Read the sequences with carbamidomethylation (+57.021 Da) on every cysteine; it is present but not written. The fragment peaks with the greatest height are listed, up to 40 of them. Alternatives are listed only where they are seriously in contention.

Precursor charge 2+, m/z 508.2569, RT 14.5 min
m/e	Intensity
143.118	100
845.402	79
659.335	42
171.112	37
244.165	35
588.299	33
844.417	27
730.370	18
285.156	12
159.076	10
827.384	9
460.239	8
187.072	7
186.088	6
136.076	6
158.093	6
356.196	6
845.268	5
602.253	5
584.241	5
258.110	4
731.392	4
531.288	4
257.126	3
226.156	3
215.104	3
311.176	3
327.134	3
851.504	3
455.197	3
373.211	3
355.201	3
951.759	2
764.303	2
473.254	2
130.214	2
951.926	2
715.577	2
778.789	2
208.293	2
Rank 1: AVNAAGASEPK via the M+1 peak
Certainty: low
Other possibilities: AVN(+0.98)AAGASEPK (very low)
Deamidation and a 13C precursor both add about 1 Da.
From protein: Myosin-binding protein C, slow-type (MYBPC1, Q00872)
Species: Homo sapiens
Assigned peaks under the best match:
mz,ion
244.17,y2
373.21,y3
460.24,y4
588.30,y6
659.34,y7
730.37,y8
844.42,y9
171.11,b2
285.16,b3
356.20,b4
226.16,y2-H2O
355.20,y3-H2O
827.38,y9-NH3
143.12,a2
158.09,int(NA-CO)
159.08,int(AS)
186.09,int(NA)
257.13,int(NAA)

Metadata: The sample was prepared from Homo sapiens. Protein digestion was performed with trypsin. Fragment ions were generated by HCD.